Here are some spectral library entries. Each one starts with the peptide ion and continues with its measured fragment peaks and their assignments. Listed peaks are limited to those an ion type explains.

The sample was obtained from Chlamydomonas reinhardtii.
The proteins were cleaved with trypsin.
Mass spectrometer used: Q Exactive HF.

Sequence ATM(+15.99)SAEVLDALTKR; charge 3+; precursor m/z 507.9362
102.056, 0.039 <imm(E)> / 145.097, 0.019 <a(2)> / 158.092, 0.020 <y(1)-NH3> / 173.093, 0.062 <b(2)> / 175.119, 0.164 <y(1)> / 288.120, 0.023 <int SAE> / 294.698, 0.026 <y(5)++> / 404.263, 0.095 <y(3)> /
435.154, 0.058 <int M(+15.99)SAE> / 588.383, 0.321 <y(5)> / 703.411, 1.000 <y(6)> / 816.493, 0.699 <y(7)> / 915.557, 0.564 <y(8)>
Confidence: very strong

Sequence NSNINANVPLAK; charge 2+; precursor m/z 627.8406
129.102, 0.040 <y(1)-H2O> / 130.087, 0.014 <y(1)-NH3> / 147.112, 0.029 <y(1)> / 174.087, 0.034 <a(2)> / 186.087, 0.027 <int NA> / 197.128, 0.014 <int VP> / 200.139, 0.049 <y(2)-H2O> / 202.082, 0.153 <b(2)> /
218.150, 0.078 <y(2)> / 228.134, 0.024 <int NI> / 282.180, 0.078 <int PLA> / 299.097, 0.045 <b(3)-NH3> / 300.131, 0.036 <int NAN> / 316.124, 0.132 <b(3)> / 331.234, 0.026 <y(3)> / 399.198, 0.091 <int NANV> /
428.286, 1.000 <y(4)> / 527.357, 0.087 <y(5)> / 641.399, 0.119 <y(6)> / 712.439, 0.294 <y(7)> / 826.476, 0.514 <y(8)>
Confidence: very strong

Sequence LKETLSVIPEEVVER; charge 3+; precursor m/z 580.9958
175.119, 0.035 <y(1)> / 199.109, 0.025 <int PE-CO> / 227.102, 0.013 <int PE> / 403.229, 0.025 <y(3)> / 429.222, 0.090 <y(7)++> / 502.298, 0.042 <y(4)> / 631.341, 0.192 <y(5)> / 760.386, 0.290 <y(6)> /
771.468, 0.068 <b(7)> / 857.433, 1.000 <y(7)>
Confidence: very strong

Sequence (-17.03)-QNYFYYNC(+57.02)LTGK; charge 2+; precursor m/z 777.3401
120.081, 0.121 <imm(F)> / 129.102, 0.038 <y(1)-H2O> / 136.076, 0.296 <imm(Y)> / 204.135, 0.066 <y(2)> / 226.082, 0.058 <b(2)> / 305.182, 0.173 <y(3)> / 361.151, 0.283 <a(3)> / 389.145, 0.499 <b(3)> /
438.145, 0.145 <int YNC(+57.02)> / 536.215, 0.074 <b(4)> / 578.297, 0.133 <y(5)> / 692.335, 0.111 <y(6)> / 855.401, 1.000 <y(7)> / 1018.479, 0.778 <y(8)>
Confidence: very strong

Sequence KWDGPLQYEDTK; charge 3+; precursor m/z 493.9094
101.072, 0.069 <imm(Q)> / 102.056, 0.063 <imm(E)> / 129.103, 0.384 <y(1)-H2O> / 130.087, 0.165 <y(1)-NH3> / 136.076, 0.471 <imm(Y)> / 147.113, 0.274 <y(1)> / 158.093, 0.085 <b(2)++> / 173.093, 0.222 <y(3)-H2O++> /
248.161, 0.402 <y(2)> / 363.190, 0.143 <y(3)> / 412.198, 0.082 <b(3)-H2O> / 469.229, 0.097 <b(4)-H2O> / 487.231, 1.000 <b(4)> / 584.288, 0.141 <b(5)> / 655.298, 0.715 <y(5)> / 669.369, 0.110 <a(6)> /
697.368, 0.355 <b(6)> / 766.331, 0.615 <y(6)-NH3>
Confidence: very strong